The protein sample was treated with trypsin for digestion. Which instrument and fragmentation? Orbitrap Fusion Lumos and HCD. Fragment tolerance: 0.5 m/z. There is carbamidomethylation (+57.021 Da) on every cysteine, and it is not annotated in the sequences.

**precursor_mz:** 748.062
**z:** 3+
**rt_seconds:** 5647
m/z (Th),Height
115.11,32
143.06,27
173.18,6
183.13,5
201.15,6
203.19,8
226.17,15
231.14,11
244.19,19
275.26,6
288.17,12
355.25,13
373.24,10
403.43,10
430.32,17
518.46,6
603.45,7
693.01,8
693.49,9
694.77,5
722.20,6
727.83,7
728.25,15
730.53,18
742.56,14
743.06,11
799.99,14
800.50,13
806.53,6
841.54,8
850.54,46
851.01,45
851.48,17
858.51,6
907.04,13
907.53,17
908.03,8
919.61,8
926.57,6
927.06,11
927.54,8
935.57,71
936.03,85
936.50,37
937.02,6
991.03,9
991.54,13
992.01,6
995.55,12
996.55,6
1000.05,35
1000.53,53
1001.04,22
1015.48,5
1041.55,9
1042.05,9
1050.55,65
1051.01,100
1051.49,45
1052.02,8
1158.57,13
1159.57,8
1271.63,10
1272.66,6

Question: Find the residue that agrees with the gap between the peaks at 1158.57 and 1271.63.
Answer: Gap 113.06: leucine or isoleucine (L/I), residue mass 113.08.

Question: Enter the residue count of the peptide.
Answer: Number of residues: 19.

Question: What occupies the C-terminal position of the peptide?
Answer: Lysine, symbol K.

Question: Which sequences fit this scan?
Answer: [+43.0058]-VTEGLTDVILYHQPDDKKK
ID confidence: 0.90

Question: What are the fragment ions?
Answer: a1 (115.11), b1 (143.06), b2-H2O (226.17), b2 (244.19), y2 (275.26), b3-H2O (355.25), b3 (373.24), y3 (403.43), b4 (430.32), y4 (518.46), y11++ or b12++ (693.01), y6 (730.53), y13++ (799.99), y7-NH3 or y14-H2O++ (841.54), y14++ (850.54), y15++ (907.04), y16-H2O++ (926.57), y16++ (935.57), y8 (995.55), y8 isotope (996.55), y17++ (1000.53), y18++ (1051.01), y9 (1158.57), y9 isotope (1159.57), y10 (1271.63), y10 isotope (1272.66)

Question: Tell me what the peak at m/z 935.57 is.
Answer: Peak m/z 935.57 -> y16++: the last 16 residues (GLTDVILYHQPDDKKK), charge 2+.

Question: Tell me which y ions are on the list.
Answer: y2, y3, y4, y6, y8, y9, y10, y13, y14, y15, y16, y17 and y18.